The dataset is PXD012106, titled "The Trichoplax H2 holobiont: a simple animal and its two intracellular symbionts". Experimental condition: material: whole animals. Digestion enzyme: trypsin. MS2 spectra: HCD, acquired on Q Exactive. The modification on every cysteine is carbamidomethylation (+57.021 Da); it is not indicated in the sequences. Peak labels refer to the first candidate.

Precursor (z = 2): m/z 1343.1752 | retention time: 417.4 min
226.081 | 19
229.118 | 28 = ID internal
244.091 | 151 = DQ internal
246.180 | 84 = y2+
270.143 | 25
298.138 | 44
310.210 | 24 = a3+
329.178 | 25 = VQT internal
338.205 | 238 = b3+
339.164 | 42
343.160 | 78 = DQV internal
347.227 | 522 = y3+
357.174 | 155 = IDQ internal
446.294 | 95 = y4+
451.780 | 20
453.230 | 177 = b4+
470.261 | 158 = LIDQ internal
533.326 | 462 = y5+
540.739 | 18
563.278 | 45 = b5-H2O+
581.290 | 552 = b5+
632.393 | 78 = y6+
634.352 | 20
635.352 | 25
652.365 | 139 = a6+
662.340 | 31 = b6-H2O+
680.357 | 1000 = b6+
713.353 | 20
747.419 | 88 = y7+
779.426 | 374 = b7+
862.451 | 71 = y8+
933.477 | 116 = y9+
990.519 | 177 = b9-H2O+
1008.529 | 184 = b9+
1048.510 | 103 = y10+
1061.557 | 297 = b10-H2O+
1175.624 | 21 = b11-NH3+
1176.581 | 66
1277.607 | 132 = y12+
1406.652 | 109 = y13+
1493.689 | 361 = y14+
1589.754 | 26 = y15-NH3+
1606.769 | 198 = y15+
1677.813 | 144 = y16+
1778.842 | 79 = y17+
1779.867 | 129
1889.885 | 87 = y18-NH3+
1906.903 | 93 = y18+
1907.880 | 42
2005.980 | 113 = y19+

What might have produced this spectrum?
#1 (-17.03)-QLIDQVVQTALSETQDADDVSVTVK, 99%